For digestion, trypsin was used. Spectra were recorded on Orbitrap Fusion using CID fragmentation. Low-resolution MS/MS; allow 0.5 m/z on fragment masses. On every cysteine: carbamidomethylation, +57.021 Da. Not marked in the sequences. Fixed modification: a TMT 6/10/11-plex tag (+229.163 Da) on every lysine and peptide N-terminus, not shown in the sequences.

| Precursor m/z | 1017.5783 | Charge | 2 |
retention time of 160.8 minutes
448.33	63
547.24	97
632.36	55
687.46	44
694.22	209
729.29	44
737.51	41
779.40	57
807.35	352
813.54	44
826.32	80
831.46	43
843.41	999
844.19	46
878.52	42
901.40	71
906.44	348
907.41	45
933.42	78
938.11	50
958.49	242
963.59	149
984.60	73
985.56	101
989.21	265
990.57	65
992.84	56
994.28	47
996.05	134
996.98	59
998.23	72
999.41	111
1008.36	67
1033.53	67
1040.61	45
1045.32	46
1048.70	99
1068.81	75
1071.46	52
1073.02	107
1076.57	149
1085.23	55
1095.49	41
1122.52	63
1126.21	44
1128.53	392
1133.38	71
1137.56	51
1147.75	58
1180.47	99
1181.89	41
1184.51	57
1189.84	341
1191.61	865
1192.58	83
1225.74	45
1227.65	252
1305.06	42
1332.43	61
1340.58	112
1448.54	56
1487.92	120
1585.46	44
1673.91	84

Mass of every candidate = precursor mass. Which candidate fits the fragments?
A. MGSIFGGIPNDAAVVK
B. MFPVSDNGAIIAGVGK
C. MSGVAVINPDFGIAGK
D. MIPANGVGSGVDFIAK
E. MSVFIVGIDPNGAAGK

(E)
Series b and y, matched ions: 3 for A, 3 for B, 4 for C, 3 for D and 17 for E.

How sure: confident, 99%
Ion assignments: {"b2": 448.33, "b3": 547.24, "y5": 632.36, "b4": 694.22, "y6-NH3": 729.29, "a5": 779.40, "b5": 807.35, "y7-NH3": 826.32, "y7": 843.41, "a6": 878.52, "b6": 906.44, "b6 iso1": 907.41, "y8": 958.49, "b7": 963.59, "y9": 1071.46, "b8": 1076.57, "y10": 1128.53, "b9": 1191.61, "b9 iso1": 1192.58, "y11": 1227.65, "y12": 1340.58, "y13": 1487.92, "y15": 1673.91}